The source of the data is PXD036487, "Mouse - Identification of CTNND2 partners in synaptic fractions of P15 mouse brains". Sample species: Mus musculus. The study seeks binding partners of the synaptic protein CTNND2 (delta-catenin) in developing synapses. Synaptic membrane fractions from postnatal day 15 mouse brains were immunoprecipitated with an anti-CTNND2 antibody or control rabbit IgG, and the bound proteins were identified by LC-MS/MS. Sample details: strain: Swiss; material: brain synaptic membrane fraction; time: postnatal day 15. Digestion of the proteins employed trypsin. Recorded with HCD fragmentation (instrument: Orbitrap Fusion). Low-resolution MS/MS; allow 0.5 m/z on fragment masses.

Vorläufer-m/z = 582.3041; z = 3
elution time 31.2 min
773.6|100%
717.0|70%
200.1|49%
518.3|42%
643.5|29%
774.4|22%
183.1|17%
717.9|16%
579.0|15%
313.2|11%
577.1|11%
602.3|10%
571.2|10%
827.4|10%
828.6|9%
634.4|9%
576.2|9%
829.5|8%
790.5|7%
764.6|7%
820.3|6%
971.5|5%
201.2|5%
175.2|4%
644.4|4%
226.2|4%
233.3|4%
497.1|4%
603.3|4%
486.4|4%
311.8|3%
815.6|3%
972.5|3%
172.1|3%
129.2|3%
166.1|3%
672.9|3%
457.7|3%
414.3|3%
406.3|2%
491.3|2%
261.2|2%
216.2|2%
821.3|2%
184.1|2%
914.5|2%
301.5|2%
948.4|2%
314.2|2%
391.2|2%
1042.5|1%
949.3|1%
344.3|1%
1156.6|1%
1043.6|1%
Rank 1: AQLFENAGSPKPVSSGR
Estimated confidence: 0.99
PTMs: none
Precursor mass error: +0.0 ppm
Backbone bonds with an ion: 11 of 16
Taxon: Mus musculus
Order taken from the database: A1-Q2, P10-K11, P12-V13, S14-G16
Peaks accounted for: 172.1: a2 | 175.2: y1 | 183.1: b2-NH3 | 200.1: b2 | 313.2: b3 | 406.3: y4 | 414.3: y8++ | 457.7: y9++ | 486.4: y10++ | 579.0: y12++ | 602.3: y6 | 603.3: y6 M+1 | 634.4: y13-H2O++ | 643.5: y13++ | 717.0: y14++ | 764.6: y15-H2O++ | 773.6: y15++ | 827.4: y8 | 914.5: y9 | 971.5: y10 | 972.5: y10 M+1 | 1042.5: y11 | 1043.6: y11 M+1 | 1156.6: y12